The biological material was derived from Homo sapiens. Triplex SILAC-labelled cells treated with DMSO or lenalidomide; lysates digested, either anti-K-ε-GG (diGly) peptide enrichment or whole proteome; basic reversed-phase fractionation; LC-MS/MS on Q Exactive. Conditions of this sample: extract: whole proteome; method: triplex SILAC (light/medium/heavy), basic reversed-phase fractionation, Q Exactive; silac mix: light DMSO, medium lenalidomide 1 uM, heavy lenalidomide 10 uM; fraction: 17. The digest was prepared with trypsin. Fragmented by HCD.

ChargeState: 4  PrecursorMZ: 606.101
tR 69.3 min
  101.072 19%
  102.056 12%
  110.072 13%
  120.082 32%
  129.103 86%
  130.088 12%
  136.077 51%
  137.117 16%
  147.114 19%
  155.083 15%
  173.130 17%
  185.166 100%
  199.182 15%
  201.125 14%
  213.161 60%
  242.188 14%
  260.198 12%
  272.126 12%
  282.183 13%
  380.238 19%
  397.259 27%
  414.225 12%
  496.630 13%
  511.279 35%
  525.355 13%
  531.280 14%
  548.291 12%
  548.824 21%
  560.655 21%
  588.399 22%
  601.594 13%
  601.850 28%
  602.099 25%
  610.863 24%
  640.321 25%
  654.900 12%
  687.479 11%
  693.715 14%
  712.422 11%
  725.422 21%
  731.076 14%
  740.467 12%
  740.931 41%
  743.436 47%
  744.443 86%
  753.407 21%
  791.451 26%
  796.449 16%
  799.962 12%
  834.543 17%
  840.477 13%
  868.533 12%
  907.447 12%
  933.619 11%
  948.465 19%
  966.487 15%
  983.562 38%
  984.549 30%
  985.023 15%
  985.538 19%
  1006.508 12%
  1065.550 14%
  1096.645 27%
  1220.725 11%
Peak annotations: 147.114 is y1 | 260.198 is y2 | 397.259 is y3 | 525.355 is y4 | 868.533 is y7 | 983.562 is y8 | 1096.645 is y9 | 548.824 is y9²⁺ | 654.900 is y11²⁺ | 712.422 is y12²⁺ | 740.931 is y13²⁺ | 791.451 is y14²⁺ | 213.161 is b2 | 743.436 is b7 | 129.103 is y1-H2O | 130.088 is y1-NH3 | 242.188 is y2-H2O | 725.422 is b7-H2O | 548.291 is b11-H2O²⁺ | 185.166 is a2 | 601.594 is p-H2O⁴⁺ | 601.850 is p-NH3⁴⁺ | 272.126 is int GDV | 102.056 is E immonium | 110.072 is H immonium | 602.099 is p-NH3⁴⁺ 13C
Rank 1: VLLKSDSPTGDVLLDETLKHIK [99%]
Intensity explained: 49% | Bonds covered: 13 of 21 | Taxon: Homo sapiens | Precursor neutral mass: 2420.375 Da | Residues whose order the peaks leave open: V1-L2, L3-S7, V12-L13, E16-L18